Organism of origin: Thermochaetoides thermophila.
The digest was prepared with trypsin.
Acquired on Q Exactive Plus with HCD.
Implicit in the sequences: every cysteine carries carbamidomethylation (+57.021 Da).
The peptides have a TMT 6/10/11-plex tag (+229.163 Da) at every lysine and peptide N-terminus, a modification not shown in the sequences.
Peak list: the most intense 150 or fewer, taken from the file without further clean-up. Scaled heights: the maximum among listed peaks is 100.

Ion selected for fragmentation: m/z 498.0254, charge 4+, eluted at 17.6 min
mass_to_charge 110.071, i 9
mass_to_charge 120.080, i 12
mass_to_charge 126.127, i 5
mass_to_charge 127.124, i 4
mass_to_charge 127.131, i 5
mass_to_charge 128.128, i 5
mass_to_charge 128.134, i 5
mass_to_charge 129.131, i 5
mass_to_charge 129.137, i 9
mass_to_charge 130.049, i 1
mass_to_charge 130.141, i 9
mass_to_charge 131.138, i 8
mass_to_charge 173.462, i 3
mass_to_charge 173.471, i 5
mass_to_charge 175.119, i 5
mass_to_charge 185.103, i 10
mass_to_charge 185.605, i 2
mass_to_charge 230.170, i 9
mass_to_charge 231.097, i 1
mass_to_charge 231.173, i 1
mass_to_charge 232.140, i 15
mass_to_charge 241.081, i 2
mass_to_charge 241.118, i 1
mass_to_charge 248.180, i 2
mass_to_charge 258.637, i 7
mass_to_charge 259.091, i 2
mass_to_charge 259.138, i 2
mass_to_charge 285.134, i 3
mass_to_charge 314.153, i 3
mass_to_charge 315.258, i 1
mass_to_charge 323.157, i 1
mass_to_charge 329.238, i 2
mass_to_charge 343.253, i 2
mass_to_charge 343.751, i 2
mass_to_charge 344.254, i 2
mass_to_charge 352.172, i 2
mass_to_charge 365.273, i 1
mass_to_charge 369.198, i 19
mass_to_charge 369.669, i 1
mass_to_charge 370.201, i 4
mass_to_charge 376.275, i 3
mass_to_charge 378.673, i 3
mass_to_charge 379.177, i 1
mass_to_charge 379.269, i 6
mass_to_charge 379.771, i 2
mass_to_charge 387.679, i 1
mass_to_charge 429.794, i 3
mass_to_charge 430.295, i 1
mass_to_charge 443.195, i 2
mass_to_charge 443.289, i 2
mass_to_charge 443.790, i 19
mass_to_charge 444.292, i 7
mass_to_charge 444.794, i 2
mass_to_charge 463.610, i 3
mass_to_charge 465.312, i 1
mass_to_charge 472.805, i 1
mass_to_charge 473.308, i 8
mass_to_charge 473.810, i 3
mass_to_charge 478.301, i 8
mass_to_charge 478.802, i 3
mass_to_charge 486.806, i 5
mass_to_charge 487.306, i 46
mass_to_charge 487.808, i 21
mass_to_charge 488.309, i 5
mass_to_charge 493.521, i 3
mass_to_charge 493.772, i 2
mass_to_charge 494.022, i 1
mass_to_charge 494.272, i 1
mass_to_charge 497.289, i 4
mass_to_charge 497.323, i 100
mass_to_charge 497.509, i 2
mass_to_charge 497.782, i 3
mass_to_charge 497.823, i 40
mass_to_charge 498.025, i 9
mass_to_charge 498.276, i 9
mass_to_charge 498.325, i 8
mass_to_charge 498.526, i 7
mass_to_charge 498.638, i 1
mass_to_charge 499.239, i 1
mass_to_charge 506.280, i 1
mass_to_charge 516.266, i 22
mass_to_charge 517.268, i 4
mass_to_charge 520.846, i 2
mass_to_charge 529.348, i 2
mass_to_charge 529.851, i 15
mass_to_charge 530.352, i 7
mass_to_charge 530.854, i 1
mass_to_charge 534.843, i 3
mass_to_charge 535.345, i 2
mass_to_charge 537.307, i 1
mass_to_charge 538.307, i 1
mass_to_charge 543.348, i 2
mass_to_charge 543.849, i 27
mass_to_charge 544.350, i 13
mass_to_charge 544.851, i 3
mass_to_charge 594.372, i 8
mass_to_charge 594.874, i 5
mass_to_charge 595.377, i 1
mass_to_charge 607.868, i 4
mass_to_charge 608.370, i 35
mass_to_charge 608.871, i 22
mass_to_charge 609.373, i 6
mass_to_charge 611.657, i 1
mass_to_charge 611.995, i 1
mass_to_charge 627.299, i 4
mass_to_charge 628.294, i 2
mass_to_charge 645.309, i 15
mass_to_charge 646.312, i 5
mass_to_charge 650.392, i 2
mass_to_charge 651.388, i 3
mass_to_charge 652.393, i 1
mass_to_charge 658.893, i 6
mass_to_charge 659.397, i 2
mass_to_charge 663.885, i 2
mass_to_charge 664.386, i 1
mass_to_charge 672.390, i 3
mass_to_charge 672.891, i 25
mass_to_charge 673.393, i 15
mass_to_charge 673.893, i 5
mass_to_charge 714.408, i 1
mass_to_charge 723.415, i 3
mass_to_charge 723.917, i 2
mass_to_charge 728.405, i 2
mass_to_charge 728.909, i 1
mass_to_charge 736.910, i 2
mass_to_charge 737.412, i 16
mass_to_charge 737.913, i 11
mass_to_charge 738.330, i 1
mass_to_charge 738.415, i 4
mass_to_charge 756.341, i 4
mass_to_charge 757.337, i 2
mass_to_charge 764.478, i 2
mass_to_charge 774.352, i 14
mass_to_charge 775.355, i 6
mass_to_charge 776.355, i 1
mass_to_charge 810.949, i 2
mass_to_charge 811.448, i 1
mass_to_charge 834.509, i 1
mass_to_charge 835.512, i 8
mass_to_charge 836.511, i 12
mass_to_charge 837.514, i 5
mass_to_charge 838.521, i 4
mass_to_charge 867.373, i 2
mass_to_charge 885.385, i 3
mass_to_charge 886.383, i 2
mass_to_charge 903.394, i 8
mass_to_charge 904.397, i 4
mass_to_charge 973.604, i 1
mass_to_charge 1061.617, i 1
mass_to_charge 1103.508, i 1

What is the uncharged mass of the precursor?
1988.072 Da, where the mass equals 4 times (m/z − 1.00728).

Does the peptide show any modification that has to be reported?
Negative.

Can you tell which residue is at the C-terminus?
Arginine [R].

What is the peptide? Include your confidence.
VKAESLEEEFHGR
Certainty: 99%
Could also be: -

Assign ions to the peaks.
487.31 -> b5++, 608.37 -> b7++, 543.85 -> b6++, 672.89 -> b8++, 608.87 -> b7++ M+1, 516.27 -> y4, 487.81 -> b5++ M+1, 369.20 -> y3, 443.79 -> b4++, 737.41 -> b9++, 645.31 -> y5, 673.39 -> b8++ M+1, 232.14 -> y2, 774.35 -> y6, 544.35 -> b6++ M+1, 120.08 -> imm. F, 737.91 -> b9++ M+1, 185.10 -> y3++, 130.14 -> tag reporter, 498.03 -> precursor++++, 498.28 -> precursor++++ M+1, 110.07 -> imm. H, 129.14 -> tag reporter, 230.17 -> cleaved tag, 131.14 -> tag reporter, 478.30 -> b5-H2O++, 903.39 -> y7, 444.29 -> b4++ M+1, 498.53 -> precursor++++ M+2, 258.64 -> y4++, 609.37 -> b7++ M+2, 775.36 -> y6 M+1, 379.27 -> b3++, 175.12 -> y1, 129.13 -> tag reporter, 128.13 -> tag reporter, 646.31 -> y5 M+1, 673.89 -> b8++ M+2, 126.13 -> tag reporter, 488.31 -> b5++ M+2, 128.13 -> tag reporter, 127.13 -> tag reporter, 127.12 -> tag reporter, 517.27 -> y4 M+1, 738.42 -> b9++ M+2, 627.30 -> y5-H2O, 756.34 -> y6-H2O, 370.20 -> y3 M+1, 904.40 -> y7 M+1, 534.84 -> b6-H2O++, 885.39 -> y7-H2O, 478.80 -> b5-H2O++ M+1, 314.15 -> y5-H2O++, 378.67 -> y6-H2O++, 544.85 -> b6++ M+2, 493.52 -> precursor-H2O++++, 285.13 -> int FH, 352.17 -> y3-NH3, 663.89 -> b8-H2O++, 443.20 -> y7-H2O++, 493.77 -> precursor-NH3++++, 329.24 -> b1, 886.38 -> y7-H2O M+1, 259.09 -> int EE, 241.08 -> int EE-H2O, 535.35 -> b6-H2O++ M+1, 444.79 -> b4++ M+2, 728.41 -> b9-H2O++, 810.95 -> b10++, 259.14 -> y4++ M+1, 185.61 -> y3++ M+1, 379.77 -> b3++ M+1, 728.91 -> b9-H2O++ M+1, 231.10 -> int EE-CO, 776.36 -> y6 M+2, 379.18 -> y6-H2O++ M+1, 231.17 -> cleaved tag M+1, 387.68 -> y6++, 811.45 -> b10++ M+1, 1103.51 -> y9, 494.27 -> precursor-NH3++++ M+2, 973.60 -> b5, 494.02 -> precursor-NH3++++ M+1, 323.16 -> y5++, 664.39 -> b8-H2O++ M+1